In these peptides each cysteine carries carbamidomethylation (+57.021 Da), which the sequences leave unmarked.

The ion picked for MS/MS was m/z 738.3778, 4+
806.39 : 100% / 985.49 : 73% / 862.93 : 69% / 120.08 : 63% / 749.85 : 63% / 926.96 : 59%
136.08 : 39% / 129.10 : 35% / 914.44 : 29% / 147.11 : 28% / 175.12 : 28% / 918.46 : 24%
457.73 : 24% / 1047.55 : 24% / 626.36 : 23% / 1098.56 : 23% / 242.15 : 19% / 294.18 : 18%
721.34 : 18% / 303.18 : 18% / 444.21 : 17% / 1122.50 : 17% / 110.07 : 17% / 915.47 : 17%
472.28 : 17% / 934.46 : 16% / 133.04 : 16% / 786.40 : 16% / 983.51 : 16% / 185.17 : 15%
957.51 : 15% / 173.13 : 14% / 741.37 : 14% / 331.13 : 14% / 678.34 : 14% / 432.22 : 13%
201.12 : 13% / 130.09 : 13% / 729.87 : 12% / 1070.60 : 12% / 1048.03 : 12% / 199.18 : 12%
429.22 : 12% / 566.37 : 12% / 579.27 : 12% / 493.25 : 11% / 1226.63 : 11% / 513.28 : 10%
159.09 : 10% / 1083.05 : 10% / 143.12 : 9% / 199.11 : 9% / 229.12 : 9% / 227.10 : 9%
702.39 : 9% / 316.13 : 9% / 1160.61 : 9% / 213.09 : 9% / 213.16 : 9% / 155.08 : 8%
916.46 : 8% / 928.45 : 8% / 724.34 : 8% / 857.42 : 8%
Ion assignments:
y1 +R	175.12
y2 +Q	303.18
y3 +E	432.22
y9	1122.50
y11^2+ +YR	721.34
y12^2+ +G	749.85
y13^2+ +L	806.39
y14^2+ +L	862.93
y15^2+ +Q	926.96
y16^2+ +L	983.51
y18^2+ +GA	1047.55
y19^2+ +A	1083.05
b4	513.28
b5 +L	626.36
b6 +C	786.40
b7 +A	857.42
b7^2+	429.22
b8 +G	914.44
b8^2+	457.73
b9 +A	985.49
b9^2+	493.25
b10 +L	1098.56
b11 +Q	1226.63
y15-NH3^2+	918.46
b2-NH3^2+	120.08
internal LQ	242.15
imm C(cam)	133.04
imm Y	136.08
Matches:
- RVQELCAGALQLLGYRPVYSEDEQR, very high, 99%
Modified residues: only the fixed ones
Explained intensity: 64%
Protein: Carbohydrate sulfotransferase 6 (CHST6, Q9GZX3)
Position in protein: 344-368
Taxon: Homo sapiens

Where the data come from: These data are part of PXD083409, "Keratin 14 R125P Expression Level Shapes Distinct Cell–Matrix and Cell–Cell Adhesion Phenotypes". Sample from Homo sapiens. Conditions of this sample: material: integrin adhesion complexes from keratinocytes; time: 72 h culture; extract: DTBP-crosslinked integrin adhesion complex isolation, in-gel trypsin digestion. Protease: trypsin. The instrument in this experiment was Q Exactive HF.